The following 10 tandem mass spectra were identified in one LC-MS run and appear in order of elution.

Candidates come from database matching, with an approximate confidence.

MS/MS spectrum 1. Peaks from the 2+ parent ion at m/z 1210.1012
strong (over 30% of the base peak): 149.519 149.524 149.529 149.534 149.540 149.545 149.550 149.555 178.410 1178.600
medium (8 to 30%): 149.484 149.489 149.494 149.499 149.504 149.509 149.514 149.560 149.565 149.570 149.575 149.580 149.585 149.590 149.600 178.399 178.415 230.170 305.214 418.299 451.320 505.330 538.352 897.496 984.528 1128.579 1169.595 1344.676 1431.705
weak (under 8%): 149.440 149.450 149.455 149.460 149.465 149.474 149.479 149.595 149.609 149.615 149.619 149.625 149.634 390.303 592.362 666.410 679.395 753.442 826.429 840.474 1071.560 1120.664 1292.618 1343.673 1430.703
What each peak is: y1 +K[TMTpro] = 451.320, y2 +S = 538.352, y3 +Q = 666.410, y4 +S = 753.442, y5 +S = 840.474, y6 +G = 897.496, y7 +S = 984.528, y8 +S = 1071.560, y9 +G = 1128.579, y11 +SQ = 1343.673, y12 +S = 1430.703, b1 +[TMTpro]-L = 418.299, b2 +S = 505.330, b3 +S = 592.362, b4 +S = 679.395, b5 +M[Oxidation] = 826.429, a1 = 390.303, tag ion = 305.214, y11 M+1 = 1344.676, y12 M+1 = 1431.705
Likeliest peptide: [TMTpro]-LSSSM[Oxidation]YSSQGSSGSSQSK[TMTpro]
Estimated confidence: confident, 99%
Modifications: a TMTpro tag on the N-terminus, oxidation on M5 and a TMTpro tag on K18
Formula: C86[13C]14H165N23[15N]4O39S

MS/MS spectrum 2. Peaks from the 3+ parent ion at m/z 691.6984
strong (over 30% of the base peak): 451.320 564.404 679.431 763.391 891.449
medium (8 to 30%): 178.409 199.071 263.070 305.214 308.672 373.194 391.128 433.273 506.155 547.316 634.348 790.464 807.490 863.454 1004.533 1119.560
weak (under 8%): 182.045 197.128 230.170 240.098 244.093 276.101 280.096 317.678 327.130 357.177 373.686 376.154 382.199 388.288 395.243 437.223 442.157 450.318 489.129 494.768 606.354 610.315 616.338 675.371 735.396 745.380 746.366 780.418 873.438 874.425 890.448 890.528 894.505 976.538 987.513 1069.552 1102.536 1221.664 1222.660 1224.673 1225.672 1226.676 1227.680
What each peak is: y1 +K[TMTpro] = 451.320, y2 +I = 564.404, y3 +D = 679.431, y4 +Q = 807.490, y6 +DM[Oxidation] = 1069.552, b1 +[TMTpro]-Q = 433.273, b2 +N = 547.316, b3 +S = 634.348, b4 +E = 763.391, b5 +Q = 891.449, b6 +I = 1004.533, b7 +D = 1119.560, y4-NH3 = 790.464, y4-H2O^2 = 395.243, y5-CH4SO = 890.528, b3-H2O = 616.338, b4-H2O = 745.380, b4-NH3 = 746.366, b5-H2O = 873.438, b5-NH3 = 874.425, b6-NH3 = 987.513, b7-NH3 = 1102.536, a3 = 606.354, a4 = 735.396, a5 = 863.454, a6 = 976.538, int. QD = 244.093, int. DM[Oxidation] = 263.070, int. M[Oxidation]Q = 276.101, int. QID = 357.177, int. IDM[Oxidation] = 376.154, int. DM[Oxidation]Q = 391.128, int. DM[Oxidation]QD = 506.155, tag ion = 305.214
Likeliest peptide: [TMTpro]-QNSEQIDM[Oxidation]QDIK[TMTpro]
Estimated confidence: confident, 99%
Modifications: a TMTpro tag on the N-terminus, oxidation on M8 and a TMTpro tag on K12
Formula: C74[13C]14H147N19[15N]4O31S

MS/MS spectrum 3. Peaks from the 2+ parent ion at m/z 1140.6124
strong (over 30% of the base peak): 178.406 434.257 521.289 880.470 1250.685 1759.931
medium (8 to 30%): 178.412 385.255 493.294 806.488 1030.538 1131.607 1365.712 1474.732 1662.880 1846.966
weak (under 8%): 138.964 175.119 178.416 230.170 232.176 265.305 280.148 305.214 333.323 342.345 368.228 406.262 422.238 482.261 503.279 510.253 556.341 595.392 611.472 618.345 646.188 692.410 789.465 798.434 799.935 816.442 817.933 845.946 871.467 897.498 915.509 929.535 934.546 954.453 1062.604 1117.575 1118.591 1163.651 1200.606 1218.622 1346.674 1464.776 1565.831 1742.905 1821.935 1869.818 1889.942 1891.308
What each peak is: y1 +R = 175.119, y3 +PL = 385.255, y5 +PL = 595.392, y7 +PN = 806.488, y8 +Q = 934.546, y9 +Q = 1062.604, y10 +T = 1163.651, y11 +S = 1250.685, y12 +D = 1365.712, y13 +V = 1464.776, y14 +T = 1565.831, y15 +P = 1662.880, y16 +P = 1759.931, y16^2 = 880.470, y17 +S = 1846.966, b1 +[TMTpro]-E = 434.257, b2 +S = 521.289, b3 +P = 618.345, b5 +PT = 816.442, b6 +V = 915.509, b7 +D = 1030.538, b8 +S = 1117.575, b9 +T = 1218.622, b10 +Q = 1346.674, b11 +Q = 1474.732, y3-NH3 = 368.228, y6-NH3 = 692.410, y7-NH3 = 789.465, y16-NH3 = 1742.905, y16-H2O^2 = 871.467, b2-H2O = 503.279, b5-H2O = 798.434, b6-H2O = 897.498, b9-H2O = 1200.606, a1 = 406.262, a2 = 493.294, precursor-H2O^2 = 1131.607, int. PNPL = 422.238, int. PPTVD = 510.253, tag ion = 305.214
Likeliest peptide: [TMTpro]-ESPPTVDSTQQPNPLPLR
Estimated confidence: confident, 99%
Modifications: a TMTpro tag on the N-terminus
Formula: C93[13C]7H163N25[15N]2O33

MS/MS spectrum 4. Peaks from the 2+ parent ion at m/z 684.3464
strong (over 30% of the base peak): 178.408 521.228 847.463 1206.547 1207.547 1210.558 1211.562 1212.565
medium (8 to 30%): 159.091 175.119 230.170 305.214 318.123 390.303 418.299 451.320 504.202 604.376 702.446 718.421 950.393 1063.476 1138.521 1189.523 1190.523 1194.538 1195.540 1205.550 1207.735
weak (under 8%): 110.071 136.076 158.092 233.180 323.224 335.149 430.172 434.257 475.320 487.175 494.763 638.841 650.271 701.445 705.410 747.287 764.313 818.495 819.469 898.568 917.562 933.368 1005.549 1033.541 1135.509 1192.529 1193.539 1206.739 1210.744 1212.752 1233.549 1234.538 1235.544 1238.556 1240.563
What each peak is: y1 +R = 175.119, y2 +C[Carbamidomethyl] = 335.149, y3 +W = 521.228, y4 +E = 650.271, y5 +N = 764.313, y6 +W = 950.393, b1 +[TMTpro]-L = 418.299, b2 +W = 604.376, b3 +N = 718.421, b4 +E = 847.463, b5 +W = 1033.541, y1-NH3 = 158.092, y2-NH3 = 318.123, y3-NH3 = 504.202, y5-NH3 = 747.287, y6-NH3 = 933.368, a1 = 390.303, a4 = 819.469, a5 = 1005.549, int. WNE = 430.172, imm. W = 159.091, tag ion = 305.214
Likeliest peptide: [TMTpro]-LWNEWC[Carbamidomethyl]R
Estimated confidence: confident, 99%
Modifications: a TMTpro tag on the N-terminus and carbamidomethylation on C6
Formula: C56[13C]7H91N15[15N]2O15S

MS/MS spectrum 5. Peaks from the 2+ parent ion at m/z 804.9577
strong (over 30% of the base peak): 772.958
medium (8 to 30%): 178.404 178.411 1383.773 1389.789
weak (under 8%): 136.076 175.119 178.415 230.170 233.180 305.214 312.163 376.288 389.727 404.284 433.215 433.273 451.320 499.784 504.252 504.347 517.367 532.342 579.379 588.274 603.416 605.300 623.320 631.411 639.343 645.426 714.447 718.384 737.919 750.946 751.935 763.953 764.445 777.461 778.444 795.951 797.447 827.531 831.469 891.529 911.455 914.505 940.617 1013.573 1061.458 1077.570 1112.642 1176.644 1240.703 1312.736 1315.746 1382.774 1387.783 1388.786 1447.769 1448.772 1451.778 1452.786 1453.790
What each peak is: y1 +R = 175.119, y5 = 433.215, y6 +A = 504.252, y7 +T = 605.300, y8 +L = 718.384, y9 +L = 831.469, y11 +VM[Oxidation] = 1077.570, y12 +V = 1176.644, b1 +[TMTpro]-Q = 433.273, b2 +V = 532.342, b3 +V = 631.411, b4 +M[Oxidation] = 778.444, b5 +L = 891.529, y7-NH3 = 588.274, y10-CH4SO = 914.505, y11-CH4SO = 1013.573, y12-CH4SO = 1112.642, b4-CH4SO = 714.447, b5-CH4SO = 827.531, b6-CH4SO = 940.617, a2 = 504.347, a3 = 603.416, precursor-CH4SO^2 = 772.958, precursor-H2O^2 = 795.951, tag ion = 305.214
Likeliest peptide: [TMTpro]-QVVM[Oxidation]LLTAGSGGR
Estimated confidence: probable, 90%
Modifications: a TMTpro tag on the N-terminus and oxidation on M4
Formula: C62[13C]7H122N18[15N]2O21S

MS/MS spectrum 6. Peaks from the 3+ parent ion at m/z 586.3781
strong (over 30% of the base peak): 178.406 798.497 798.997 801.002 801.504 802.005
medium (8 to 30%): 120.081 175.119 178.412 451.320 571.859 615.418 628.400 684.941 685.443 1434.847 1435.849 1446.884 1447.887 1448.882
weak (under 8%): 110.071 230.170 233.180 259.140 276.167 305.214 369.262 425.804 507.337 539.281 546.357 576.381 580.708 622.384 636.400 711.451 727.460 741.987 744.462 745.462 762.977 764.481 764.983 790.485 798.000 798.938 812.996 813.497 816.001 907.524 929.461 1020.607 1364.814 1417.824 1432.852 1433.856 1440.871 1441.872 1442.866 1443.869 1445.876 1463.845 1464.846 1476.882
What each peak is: y1 +R = 175.119, y2 +T = 276.167, y5 +LII = 615.418, y6 +E = 744.462, y7 +Y = 907.524, y8 +L = 1020.607, b1^2 +[TMTpro]-K[TMTpro] = 369.262, b2^2 +L = 425.804, b3^2 +Y = 507.337, b4^2 +E = 571.859, b5^2 +L = 628.400, b6^2 +I = 684.941, y2-NH3 = 259.140, precursor-NH3^3 = 580.708, tag ion = 305.214, b6^2 M+1 = 685.443
Likeliest peptide: [TMTpro]-K[TMTpro]LYELIITR
Estimated confidence: probable, 90%
Modifications: a TMTpro tag on the N-terminus and a TMTpro tag on K1
Formula: C70[13C]14H143N15[15N]4O20

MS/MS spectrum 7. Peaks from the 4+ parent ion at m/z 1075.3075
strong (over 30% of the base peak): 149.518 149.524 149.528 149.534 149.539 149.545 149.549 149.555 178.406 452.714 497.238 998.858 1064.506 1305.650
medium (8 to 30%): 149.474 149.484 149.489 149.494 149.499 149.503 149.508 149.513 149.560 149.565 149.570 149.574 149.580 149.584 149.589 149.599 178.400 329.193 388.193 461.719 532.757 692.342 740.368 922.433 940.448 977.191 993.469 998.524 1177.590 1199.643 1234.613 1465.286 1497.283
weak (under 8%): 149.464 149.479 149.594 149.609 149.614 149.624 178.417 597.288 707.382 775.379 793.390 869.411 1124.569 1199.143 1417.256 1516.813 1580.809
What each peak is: y3 +GPR = 329.193, y8 = 740.368, y9 +E = 869.411, y10 +A = 940.448, y12 +AL = 1124.569, y16 = 1580.809, y21^2 = 1199.143, y27^2 = 1497.283, y27^3 = 998.524, b3 +[TMTpro]-EEE = 692.342, b4 +T = 793.390, b5 +E = 922.433, b6 +A = 993.469, b7 +A = 1064.506, b8 +I = 1177.590, b9 +G = 1234.613, b10 +A = 1305.650, y10-H2O^2 = 461.719, y16-CH4SO = 1516.813, y27-CH4SO^2 = 1465.286, b4-H2O = 775.379, int. PPTATE = 597.288, y27^3 M+1 = 998.858, y21^2 M+1 = 1199.643
Likeliest peptide: [TMTpro]-EEETEAAIGAPPTATEGPETK[TMTpro]PVLM[Oxidation]ALAEGPGAEGPR
Estimated confidence: probable, 90%
Modifications: a TMTpro tag on the N-terminus, a TMTpro tag on K21 and oxidation on M25
Formula: C173[13C]14H303N43[15N]4O65S

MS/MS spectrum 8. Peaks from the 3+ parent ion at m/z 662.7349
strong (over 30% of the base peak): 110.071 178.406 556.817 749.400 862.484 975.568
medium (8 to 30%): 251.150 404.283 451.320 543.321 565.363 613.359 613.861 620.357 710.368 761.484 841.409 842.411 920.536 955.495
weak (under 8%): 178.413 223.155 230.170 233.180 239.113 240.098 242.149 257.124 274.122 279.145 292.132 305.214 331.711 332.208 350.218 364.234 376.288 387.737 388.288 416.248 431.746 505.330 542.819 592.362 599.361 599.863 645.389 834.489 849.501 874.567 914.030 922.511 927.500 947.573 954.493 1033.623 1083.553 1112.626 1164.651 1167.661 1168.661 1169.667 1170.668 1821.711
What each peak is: y1 +K[TMTpro] = 451.320, y2 +N = 565.363, y3^2 +P = 331.711, y4 +V = 761.484, y5 +L = 874.567, b1 +[TMTpro]-V = 404.283, b2 +T = 505.330, b3 +D = 620.357, b4 +E = 749.400, b5 +I = 862.484, b6 +L = 975.568, b7 +H = 1112.626, b7^2 = 556.817, b8^2 +L = 613.359, y3-NH3 = 645.389, a1 = 376.288, a3 = 592.362, a5 = 834.489, a6 = 947.573, int. LH-CO = 223.155, int. LH = 251.150, int. HLV = 350.218, int. ILH = 364.234, imm. H = 110.071, tag ion = 305.214, b8^2 M+1 = 613.861
Likeliest peptide: [TMTpro]-VTDEILHLVPNK[TMTpro]
Estimated confidence: confident, 99%
Modifications: a TMTpro tag on the N-terminus and a TMTpro tag on K12
Formula: C78[13C]14H154N18[15N]4O25

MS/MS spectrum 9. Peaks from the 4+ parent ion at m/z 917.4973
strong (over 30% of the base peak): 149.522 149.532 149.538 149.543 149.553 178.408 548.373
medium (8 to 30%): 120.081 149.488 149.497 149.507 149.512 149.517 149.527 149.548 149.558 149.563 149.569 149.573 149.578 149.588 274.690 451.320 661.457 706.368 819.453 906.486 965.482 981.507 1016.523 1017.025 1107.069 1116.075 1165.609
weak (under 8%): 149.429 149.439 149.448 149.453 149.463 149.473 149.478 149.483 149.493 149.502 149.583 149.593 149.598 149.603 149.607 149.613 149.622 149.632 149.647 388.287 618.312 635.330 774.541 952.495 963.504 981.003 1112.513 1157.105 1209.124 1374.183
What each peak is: y1 +K[TMTpro] = 451.320, y2 +P = 548.373, y2^2 = 274.690, y3 +L = 661.457, y4 +I = 774.541, b3 +[TMTpro]-SEN = 635.330, b4 +A = 706.368, b5 +L = 819.453, b6 +S = 906.486, b7 +G = 963.504, b16^2 = 952.495, b17^2 +G = 981.003, b18^2 +A = 1016.523, b20-NH3^2 = 1107.069, imm. F = 120.081, b17^2 M+1 = 981.507, b18^2 M+1 = 1017.025
Likeliest peptide: [TMTpro]-SENALSGGQSSLFIHAGAPTVSSENFILPK[TMTpro]
Estimated confidence: probable, 90%
Modifications: a TMTpro tag on the N-terminus and a TMTpro tag on K30
Formula: C151[13C]14H262N38[15N]4O51

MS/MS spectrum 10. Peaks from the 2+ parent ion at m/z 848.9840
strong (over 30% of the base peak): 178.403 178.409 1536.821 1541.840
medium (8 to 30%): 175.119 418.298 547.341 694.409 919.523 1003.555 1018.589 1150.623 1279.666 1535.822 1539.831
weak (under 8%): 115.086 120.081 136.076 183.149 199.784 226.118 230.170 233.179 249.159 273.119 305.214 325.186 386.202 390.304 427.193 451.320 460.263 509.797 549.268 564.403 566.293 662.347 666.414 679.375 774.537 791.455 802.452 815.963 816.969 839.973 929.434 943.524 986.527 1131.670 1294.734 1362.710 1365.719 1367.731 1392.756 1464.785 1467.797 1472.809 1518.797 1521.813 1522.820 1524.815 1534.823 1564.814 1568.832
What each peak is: y1 +R = 175.119, y4 +YLD = 566.293, y5 +L = 679.375, y8 +PQV = 1003.555, y9 +F = 1150.623, y10 +E = 1279.666, b1 +[TMTpro]-L = 418.298, b2 +E = 547.341, b3 +F = 694.409, b4 +P = 791.455, b5 +Q = 919.523, b6 +V = 1018.589, b7 +L = 1131.670, b8 +Y = 1294.734, y2-NH3 = 273.119, y3-NH3 = 386.202, y4-NH3 = 549.268, y5-NH3 = 662.347, y8-NH3 = 986.527, a1 = 390.304, a3 = 666.414, precursor-H2O^2 = 839.973, int. PQV = 325.186, imm. F = 120.081, imm. Y = 136.076, tag ion = 305.214
Likeliest peptide: [TMTpro]-LEFPQVLYLDR
Estimated confidence: confident, 99%
Modifications: a TMTpro tag on the N-terminus
Formula: C74[13C]7H126N16[15N]2O21

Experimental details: Material from Homo sapiens was analysed. Proteins were proteolysed with trypsin. Instrument used: Orbitrap Fusion Lumos. Fragmentation used: HCD.